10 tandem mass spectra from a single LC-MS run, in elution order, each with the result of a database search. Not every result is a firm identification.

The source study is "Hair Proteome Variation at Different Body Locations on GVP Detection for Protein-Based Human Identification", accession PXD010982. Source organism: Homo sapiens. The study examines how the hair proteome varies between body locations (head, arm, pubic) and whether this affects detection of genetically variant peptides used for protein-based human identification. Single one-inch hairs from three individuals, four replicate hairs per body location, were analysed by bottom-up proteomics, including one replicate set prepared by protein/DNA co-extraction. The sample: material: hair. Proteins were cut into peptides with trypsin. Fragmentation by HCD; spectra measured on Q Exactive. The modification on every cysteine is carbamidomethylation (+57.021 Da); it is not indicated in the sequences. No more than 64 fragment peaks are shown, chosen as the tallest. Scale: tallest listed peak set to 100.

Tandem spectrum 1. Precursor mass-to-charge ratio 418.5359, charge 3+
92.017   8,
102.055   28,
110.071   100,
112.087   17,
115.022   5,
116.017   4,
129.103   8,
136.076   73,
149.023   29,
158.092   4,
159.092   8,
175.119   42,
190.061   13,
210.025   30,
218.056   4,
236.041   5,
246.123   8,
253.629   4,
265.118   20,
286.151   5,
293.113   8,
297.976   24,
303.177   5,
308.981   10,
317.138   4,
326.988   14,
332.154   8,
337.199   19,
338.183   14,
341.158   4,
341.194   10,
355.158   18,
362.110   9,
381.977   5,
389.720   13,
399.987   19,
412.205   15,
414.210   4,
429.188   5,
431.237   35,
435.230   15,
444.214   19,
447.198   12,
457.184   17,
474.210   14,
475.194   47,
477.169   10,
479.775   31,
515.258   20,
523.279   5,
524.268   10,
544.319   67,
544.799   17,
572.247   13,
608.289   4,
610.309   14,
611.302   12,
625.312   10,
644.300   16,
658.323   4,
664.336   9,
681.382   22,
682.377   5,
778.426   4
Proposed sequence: RCCISAAPYR - 55%
Fragment matches: 175.119 (y1); 338.183 (y2); 435.230 (y3); 664.336 (y6); 317.138 (b2); 477.169 (b3); 158.092 (y1-NH3); 572.247 (b4-H2O); 112.087 (immonium R-NH3); 136.076 (immonium Y)

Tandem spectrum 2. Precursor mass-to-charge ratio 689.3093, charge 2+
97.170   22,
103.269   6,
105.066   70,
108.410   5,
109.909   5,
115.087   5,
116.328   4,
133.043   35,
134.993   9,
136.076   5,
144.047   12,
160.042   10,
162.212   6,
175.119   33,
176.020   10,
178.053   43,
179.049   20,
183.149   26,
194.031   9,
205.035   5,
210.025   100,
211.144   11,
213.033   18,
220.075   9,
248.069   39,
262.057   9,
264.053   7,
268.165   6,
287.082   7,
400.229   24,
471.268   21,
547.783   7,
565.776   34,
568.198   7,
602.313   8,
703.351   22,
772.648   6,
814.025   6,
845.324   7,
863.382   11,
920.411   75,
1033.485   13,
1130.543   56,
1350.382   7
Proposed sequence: SCPLGCTMAPGAR - 99%
Mods: only the fixed ones
Theoretical neutral mass: 1376.5999 Da
Precursor error: +3.0 ppm
Intensity explained: 50%
Bond coverage: 9 of 12
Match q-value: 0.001
Fragment matches: 175.119 (y1); 400.229 (y4); 471.268 (y5); 602.313 (y6); 703.351 (y7); 863.382 (y8); 920.411 (y9); 1033.485 (y10); 1130.543 (y11); 565.776 (y11++); 248.069 (b2); 220.075 (a2); 183.149 (internal-PL-CO); 211.144 (internal-PL); 268.165 (internal-PLG); 133.043 (immonium C(cam))

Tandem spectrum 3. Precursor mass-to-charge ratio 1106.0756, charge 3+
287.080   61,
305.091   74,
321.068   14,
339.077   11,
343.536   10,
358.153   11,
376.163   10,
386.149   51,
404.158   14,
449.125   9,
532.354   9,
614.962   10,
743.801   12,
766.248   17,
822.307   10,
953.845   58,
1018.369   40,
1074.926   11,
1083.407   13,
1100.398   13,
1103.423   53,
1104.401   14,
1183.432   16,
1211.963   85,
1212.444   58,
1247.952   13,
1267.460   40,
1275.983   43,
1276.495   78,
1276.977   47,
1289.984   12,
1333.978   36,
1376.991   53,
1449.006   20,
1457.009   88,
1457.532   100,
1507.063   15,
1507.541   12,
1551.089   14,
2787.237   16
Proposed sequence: CGSVCSDQGCGLETCCRPSCCQTTCCR - 90%
Mods: only the fixed ones
Theoretical neutral mass: 3315.1841 Da
Precursor error: +6.3 ppm
Intensity explained: 65%
Bond coverage: 10 of 26
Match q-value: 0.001
Organism: Homo sapiens
Fragment matches: 953.845 (y14++); 1018.369 (y15++); 1074.926 (y16++); 1103.423 (y17++); 1183.432 (y18++); 1211.963 (y19++); 1275.983 (y20++); 1376.991 (y22++); 1457.009 (y23++); 305.091 (b3); 404.158 (b4); 766.248 (b7); 1267.460 (y20-NH3++); 287.080 (b3-H2O); 386.149 (b4-H2O); 376.163 (a4); 1100.398 (prec-NH3+++); 321.068 (internal-CC); 449.125 (internal-CCQ); 1276.495 (y20++ isotope)

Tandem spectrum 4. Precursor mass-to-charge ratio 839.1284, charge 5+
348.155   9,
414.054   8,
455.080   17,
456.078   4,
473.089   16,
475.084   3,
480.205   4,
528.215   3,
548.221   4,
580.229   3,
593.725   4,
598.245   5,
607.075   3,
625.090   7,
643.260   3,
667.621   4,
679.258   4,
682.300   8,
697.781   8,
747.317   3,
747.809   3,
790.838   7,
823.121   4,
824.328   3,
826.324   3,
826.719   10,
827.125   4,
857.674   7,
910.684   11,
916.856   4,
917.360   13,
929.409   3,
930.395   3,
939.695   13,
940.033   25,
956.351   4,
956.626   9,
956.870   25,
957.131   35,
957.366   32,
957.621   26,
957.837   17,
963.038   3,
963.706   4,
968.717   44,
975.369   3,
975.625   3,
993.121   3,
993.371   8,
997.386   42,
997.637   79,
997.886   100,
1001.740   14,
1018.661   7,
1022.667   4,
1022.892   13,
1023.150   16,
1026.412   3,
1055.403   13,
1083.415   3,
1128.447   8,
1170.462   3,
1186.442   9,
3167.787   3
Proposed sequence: TTYCRPSCCVSSCCRPQCCQ(+0.98)SVCCQPTCCRPR isolated at M+2 - 40%; TTYCRPSCCVSSCCRPQ(+0.98)CCQSVCCQPTCCRPR isolated at M+2 - 25%; TTYCRPSCCVSSCCRPQCCQSVCCQPTCCRPR isolated at M+3 - 25%
The 1 Da shift has two readings: isotope or deamidation.
Organism: Homo sapiens
Fragment matches under the best match: 697.781 (y10++); 747.317 (y11++); 790.838 (y12++); 857.674 (y19+++); 940.033 (y21+++); 1055.403 (y24+++); 682.300 (b5); 1026.412 (b8); 1186.442 (b9); 593.725 (b9++); 643.260 (b10++); 929.409 (y7-NH3); 348.155 (b3-H2O)

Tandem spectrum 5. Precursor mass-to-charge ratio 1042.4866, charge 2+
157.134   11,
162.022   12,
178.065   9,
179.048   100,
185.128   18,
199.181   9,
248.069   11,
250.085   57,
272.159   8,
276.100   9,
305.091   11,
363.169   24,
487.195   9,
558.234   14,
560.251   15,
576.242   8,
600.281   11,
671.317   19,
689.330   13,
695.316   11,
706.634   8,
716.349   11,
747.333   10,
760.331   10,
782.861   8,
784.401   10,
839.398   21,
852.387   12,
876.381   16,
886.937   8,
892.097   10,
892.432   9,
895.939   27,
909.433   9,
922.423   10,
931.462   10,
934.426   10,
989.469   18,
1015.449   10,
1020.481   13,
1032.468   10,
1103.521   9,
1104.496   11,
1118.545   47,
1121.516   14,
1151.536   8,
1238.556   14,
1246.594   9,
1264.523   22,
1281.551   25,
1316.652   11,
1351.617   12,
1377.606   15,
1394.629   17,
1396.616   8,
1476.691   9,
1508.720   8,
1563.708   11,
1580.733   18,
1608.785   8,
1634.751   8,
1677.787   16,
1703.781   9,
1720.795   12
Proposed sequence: LASCGSLLCRPTCSRLAC isolated at M+2 - 90%
Mods: only the fixed ones
Theoretical neutral mass: 2080.9639 Da
Intensity explained: 40%
Bond coverage: 11 of 17
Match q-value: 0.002
Organism: Homo sapiens
Fragment matches: 179.048 (y1); 250.085 (y2); 363.169 (y3); 185.128 (b2); 272.159 (b3); 576.242 (b6); 689.330 (b7); 1118.545 (b10); 1316.652 (b12); 1476.691 (b13); 1563.708 (b14); 1103.521 (y9-NH3); 558.234 (b6-H2O); 671.317 (b7-H2O); 784.401 (b8-H2O); 157.134 (a2); 305.091 (internal-SCG)

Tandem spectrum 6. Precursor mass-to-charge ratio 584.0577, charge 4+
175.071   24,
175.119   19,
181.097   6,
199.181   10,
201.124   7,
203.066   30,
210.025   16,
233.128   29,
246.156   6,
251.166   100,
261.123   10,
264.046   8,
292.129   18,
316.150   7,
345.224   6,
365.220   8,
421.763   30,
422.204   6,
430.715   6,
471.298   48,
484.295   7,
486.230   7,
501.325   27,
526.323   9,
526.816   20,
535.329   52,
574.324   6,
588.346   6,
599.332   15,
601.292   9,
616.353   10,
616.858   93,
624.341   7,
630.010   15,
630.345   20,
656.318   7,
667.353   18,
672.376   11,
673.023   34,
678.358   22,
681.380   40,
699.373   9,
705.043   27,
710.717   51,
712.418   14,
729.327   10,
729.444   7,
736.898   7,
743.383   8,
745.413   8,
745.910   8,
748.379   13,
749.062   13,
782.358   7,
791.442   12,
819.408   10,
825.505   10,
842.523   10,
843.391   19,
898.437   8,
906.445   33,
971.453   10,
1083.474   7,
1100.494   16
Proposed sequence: SDLERQNQEYQVLLDVRAR isolated at M+1 - 99%
Mods: none
Theoretical neutral mass: 2331.1931 Da
Intensity explained: 70%
Bond coverage: 16 of 18
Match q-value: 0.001
Fragment matches: 175.119 (y1); 246.156 (y2); 501.325 (y4); 251.166 (y4++); 616.353 (y5); 365.220 (y6++); 842.523 (y7); 421.763 (y7++); 471.298 (y8++); 535.329 (y9++); 616.858 (y10++); 681.380 (y11++); 745.413 (y12++); 630.010 (y15+++); 673.023 (y16+++); 710.717 (y17+++); 749.062 (y18+++); 203.066 (b2); 316.150 (b3); 601.292 (b5); 843.391 (b7); 422.204 (b7++); 971.453 (b8); 486.230 (b8++); 1100.494 (b9); 484.295 (y4-NH3); 526.323 (y9-H2O++); 526.816 (y9-NH3++); 672.376 (y11-H2O++); 736.898 (y12-NH3++); 1083.474 (b9-NH3); 175.071 (a2); 292.129 (internal-YQ); 630.345 (y15+++ isotope); 745.910 (y12++ isotope)

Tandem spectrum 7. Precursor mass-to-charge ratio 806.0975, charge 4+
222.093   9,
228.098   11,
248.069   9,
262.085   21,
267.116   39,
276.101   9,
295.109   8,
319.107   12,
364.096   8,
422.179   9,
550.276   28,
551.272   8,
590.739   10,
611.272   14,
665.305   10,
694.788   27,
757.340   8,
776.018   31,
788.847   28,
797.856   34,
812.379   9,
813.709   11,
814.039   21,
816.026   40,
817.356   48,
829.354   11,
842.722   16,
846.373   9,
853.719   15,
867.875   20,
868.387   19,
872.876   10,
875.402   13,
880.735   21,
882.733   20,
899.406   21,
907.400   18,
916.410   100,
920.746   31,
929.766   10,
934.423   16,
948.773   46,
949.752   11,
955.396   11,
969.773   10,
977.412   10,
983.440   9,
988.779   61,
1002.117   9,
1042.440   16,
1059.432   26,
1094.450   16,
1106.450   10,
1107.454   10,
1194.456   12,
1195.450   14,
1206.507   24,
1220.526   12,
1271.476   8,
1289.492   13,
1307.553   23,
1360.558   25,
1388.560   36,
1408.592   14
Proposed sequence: MYCCALRSCSVPTGPATTFCSFDKSCR isolated at M+2 - 99%
Mods: only the fixed ones
Theoretical neutral mass: 3218.3534 Da
Intensity explained: 47%
Bond coverage: 17 of 26
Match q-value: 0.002
Organism: Homo sapiens
Fragment matches: 422.179 (y3); 550.276 (y4); 665.305 (y5); 812.379 (y6); 899.406 (y7); 1059.432 (y8); 1206.507 (y9); 1307.553 (y10); 1408.592 (y11); 788.847 (y13++); 817.356 (y14++); 867.875 (y15++); 916.410 (y16++); 611.272 (y16+++); 295.109 (b2); 955.396 (b7); 1042.440 (b8); 1289.492 (b10); 1388.560 (b11); 694.788 (b11++); 907.400 (y16-H2O++); 1271.476 (b10-H2O); 267.116 (a2); 1360.558 (a11); 248.069 (internal-SC)

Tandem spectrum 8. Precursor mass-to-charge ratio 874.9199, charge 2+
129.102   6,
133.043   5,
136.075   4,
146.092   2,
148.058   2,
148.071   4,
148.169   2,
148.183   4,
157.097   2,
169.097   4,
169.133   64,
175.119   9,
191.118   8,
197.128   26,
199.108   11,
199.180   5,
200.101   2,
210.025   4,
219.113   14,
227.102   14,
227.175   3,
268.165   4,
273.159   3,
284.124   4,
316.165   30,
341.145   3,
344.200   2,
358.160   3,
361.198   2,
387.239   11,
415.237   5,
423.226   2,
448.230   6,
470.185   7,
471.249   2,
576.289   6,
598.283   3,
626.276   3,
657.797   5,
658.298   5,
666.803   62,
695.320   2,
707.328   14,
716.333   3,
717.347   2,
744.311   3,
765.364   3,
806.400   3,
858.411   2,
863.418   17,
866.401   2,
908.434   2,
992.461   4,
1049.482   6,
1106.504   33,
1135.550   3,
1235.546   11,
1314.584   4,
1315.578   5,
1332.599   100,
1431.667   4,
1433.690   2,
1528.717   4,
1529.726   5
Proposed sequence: FAPVPEGGEGVMQSWR isolated at M+2 - 99%
Mods: none
Theoretical neutral mass: 1745.8195 Da
Intensity explained: 88%
Bond coverage: 14 of 15
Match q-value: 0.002
Organism: Homo sapiens
Fragment matches: 175.119 (y1); 361.198 (y2); 448.230 (y3); 576.289 (y4); 707.328 (y5); 806.400 (y6); 863.418 (y7); 992.461 (y8); 1049.482 (y9); 1106.504 (y10); 1235.546 (y11); 1332.599 (y12); 666.803 (y12++); 1431.667 (y13); 716.333 (y13++); 1528.717 (y14); 219.113 (b2); 316.165 (b3); 415.237 (b4); 1314.584 (y12-H2O); 1315.578 (y12-NH3); 657.797 (y12-H2O++); 866.401 (b9-H2O); 191.118 (a2); 387.239 (a4); 129.102 (internal-GV-CO); 157.097 (internal-GV); 169.097 (internal-AP); 169.133 (internal-PV-CO); 197.128 (internal-PV); 199.108 (internal-PE-CO); 227.102 (internal-PE); 268.165 (internal-APV); 284.124 (internal-PEG); 341.145 (internal-PEGG); 423.226 (internal-PVPE); 470.185 (internal-PEGGE); 658.298 (y12-H2O++ isotope); 1529.726 (y14 isotope)

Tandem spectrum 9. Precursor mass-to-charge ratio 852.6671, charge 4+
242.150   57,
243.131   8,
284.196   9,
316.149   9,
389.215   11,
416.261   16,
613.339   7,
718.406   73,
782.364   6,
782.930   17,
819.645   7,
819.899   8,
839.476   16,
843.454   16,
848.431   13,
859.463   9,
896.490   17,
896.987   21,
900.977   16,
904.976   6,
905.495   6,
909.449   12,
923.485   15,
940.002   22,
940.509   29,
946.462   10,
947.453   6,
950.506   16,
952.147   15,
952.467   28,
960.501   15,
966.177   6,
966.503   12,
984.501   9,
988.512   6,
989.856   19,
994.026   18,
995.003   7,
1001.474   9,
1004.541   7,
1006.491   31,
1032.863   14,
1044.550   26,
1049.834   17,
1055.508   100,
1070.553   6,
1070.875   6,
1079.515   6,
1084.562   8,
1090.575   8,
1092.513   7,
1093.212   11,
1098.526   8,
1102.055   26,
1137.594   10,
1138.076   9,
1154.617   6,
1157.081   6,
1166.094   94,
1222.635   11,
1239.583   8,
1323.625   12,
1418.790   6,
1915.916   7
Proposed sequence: LQFYQNRECCQSN(+0.98)LEPLFAGYIETLRR isolated at M+1 - 45%; LQFYQNRECCQSNLEPLFAGYIETLRR isolated at M+2 - 30%; LQFYQNRECCQ(+0.98)SNLEPLFAGYIETLRR isolated at M+1 - 10%
The 1 Da shift has two readings: isotope or deamidation.
Organism: Homo sapiens
Fragment matches under the best match: 613.339 (y10++); 718.406 (y12++); 782.930 (y13++); 839.476 (y14++); 896.987 (y15++); 940.509 (y16++); 1004.541 (y17++); 1084.562 (y18++); 952.467 (y23+++); 1098.526 (y26+++); 242.150 (b2); 389.215 (b3); 1079.515 (b8); 1418.790 (y12-NH3); 316.149 (internal-SN(+0.98)L)

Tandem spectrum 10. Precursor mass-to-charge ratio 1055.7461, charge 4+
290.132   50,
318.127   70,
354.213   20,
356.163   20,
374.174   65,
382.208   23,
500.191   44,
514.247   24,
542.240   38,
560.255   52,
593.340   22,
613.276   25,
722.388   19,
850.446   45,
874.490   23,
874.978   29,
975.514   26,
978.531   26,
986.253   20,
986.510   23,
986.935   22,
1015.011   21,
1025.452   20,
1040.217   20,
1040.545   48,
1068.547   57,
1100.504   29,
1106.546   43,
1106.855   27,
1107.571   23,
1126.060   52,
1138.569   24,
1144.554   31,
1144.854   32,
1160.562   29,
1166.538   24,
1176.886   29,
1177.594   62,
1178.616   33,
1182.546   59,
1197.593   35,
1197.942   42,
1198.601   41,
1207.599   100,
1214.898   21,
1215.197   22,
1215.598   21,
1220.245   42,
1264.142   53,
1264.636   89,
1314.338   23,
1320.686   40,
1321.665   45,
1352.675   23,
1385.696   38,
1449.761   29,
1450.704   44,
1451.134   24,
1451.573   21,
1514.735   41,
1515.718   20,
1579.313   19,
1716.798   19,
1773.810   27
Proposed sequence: EIMWINDCEEEELLYDWSDKNTNIAQKQEAFSIR isolated at M+2 - 85%; EIMWIN(+0.98)DCEEEELLYDWSDKNTNIAQKQEAFSIR isolated at M+1 - 5%
The 1 Da shift has two readings: isotope or deamidation.
Mods: only the fixed ones
Theoretical neutral mass: 4216.9358 Da
Intensity explained: 40%
Bond coverage: 15 of 33
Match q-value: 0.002
Organism: Homo sapiens
Fragment matches under the best match: 593.340 (y5); 722.388 (y6); 850.446 (y7); 978.531 (y8); 874.490 (y15++); 975.514 (y17++); 1068.547 (y18++); 1126.060 (y19++); 1207.599 (y20++); 1264.142 (y21++); 1320.686 (y22++); 1144.554 (y28+++); 1182.546 (y29+++); 1220.245 (y30+++); 374.174 (b3); 560.255 (b4); 1198.601 (y20-H2O++); 356.163 (b3-H2O); 542.240 (b4-H2O); 1264.636 (y21++ isotope)